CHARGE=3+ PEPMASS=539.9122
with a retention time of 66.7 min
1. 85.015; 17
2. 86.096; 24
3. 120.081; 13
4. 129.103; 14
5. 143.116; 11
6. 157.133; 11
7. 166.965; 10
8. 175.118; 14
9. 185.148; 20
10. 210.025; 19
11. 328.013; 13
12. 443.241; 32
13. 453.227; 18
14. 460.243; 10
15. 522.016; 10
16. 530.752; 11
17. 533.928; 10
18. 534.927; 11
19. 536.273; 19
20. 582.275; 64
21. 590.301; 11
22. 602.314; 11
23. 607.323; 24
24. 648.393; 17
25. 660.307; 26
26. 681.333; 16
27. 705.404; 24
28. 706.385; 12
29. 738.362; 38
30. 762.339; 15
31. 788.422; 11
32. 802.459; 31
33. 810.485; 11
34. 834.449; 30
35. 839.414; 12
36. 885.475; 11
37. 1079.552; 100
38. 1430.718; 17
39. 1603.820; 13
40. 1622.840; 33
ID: DTTVTTC[Carbamidomethyl]TGVEMFR 90%
Modifications: carbamidomethylation on C7
Chemical formula: C66H108N18O25S2
Calculated monoisotopic mass: 1616.7174 Da
Cleavages seen: 6 of 13
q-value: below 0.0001
Protein: Elongation factor Tu (tuf, C3K2X8)
Stretches of unproven order: D1-C7, M12-F13
Labelled peaks: F immonium = 120.081, y1 = 175.118, y3 = 453.227, y4 = 582.275, y5 = 681.333, y6 = 738.362, y7 = 839.414

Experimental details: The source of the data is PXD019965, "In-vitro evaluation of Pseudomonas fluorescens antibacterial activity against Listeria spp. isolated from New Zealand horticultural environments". The sample originates from Pseudomonas fluorescens. The sample: material: cells; medium: BHI broth; time: 24 h growth; extract: whole-cell lysate, tryptic digest. Proteolysis was carried out with trypsin. Mass spectrometer: TripleTOF 6600.